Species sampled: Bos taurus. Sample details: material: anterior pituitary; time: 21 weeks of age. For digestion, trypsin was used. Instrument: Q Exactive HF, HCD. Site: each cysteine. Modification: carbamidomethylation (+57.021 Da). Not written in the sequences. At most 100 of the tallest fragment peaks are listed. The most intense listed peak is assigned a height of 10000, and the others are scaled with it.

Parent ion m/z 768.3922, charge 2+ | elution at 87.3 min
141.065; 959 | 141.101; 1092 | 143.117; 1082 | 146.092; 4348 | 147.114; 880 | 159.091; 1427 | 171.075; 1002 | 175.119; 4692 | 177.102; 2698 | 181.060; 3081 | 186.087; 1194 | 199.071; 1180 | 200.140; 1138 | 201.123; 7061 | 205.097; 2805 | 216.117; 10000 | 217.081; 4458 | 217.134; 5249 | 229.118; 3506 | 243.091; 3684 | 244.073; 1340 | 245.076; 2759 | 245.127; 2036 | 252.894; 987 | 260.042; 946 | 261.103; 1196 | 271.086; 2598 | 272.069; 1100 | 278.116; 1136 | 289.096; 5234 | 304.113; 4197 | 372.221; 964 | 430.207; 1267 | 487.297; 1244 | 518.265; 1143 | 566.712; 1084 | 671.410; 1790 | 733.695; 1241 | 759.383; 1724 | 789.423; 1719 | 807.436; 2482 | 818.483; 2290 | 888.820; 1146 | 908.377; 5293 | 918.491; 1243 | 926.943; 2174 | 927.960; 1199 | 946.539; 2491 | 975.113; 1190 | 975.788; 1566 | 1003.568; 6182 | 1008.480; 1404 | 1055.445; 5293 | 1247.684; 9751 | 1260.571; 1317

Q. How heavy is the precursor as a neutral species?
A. A neutral mass of 1534.770 Da follows from (m/z − 1.00728) × 2.

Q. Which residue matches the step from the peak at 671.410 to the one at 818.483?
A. The residue matching the gap of 147.073 is phenylalanine (F), residue mass 147.068.

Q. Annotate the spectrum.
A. 175.119 (y1) | 487.297 (y5) | 671.410 (y7) | 818.483 (y8) | 946.539 (y10) | 1003.568 (y11) | 1247.684 (y13) | 289.096 (b2) | 271.086 (b2-H2O) | 272.069 (b2-NH3) | 261.103 (a2) | 759.383 (precursor-H2O++) | 186.087 (int(GGA)) | 430.207 (int(PFGGA))

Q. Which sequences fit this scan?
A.
- QCPFGGAFALAAGLR: 99%

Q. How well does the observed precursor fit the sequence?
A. Theoretical m/z 768.3930; mass error -1.1 ppm.

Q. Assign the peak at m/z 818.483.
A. The peak at m/z 818.483 comes from y8, that is, the last 8 residues (FALAAGLR), charge 1+.

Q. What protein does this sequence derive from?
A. Nicotinate phosphoribosyltransferase (NAPRT, A5PK51), residues 47 to 61; number of other genes with the same peptide: 1.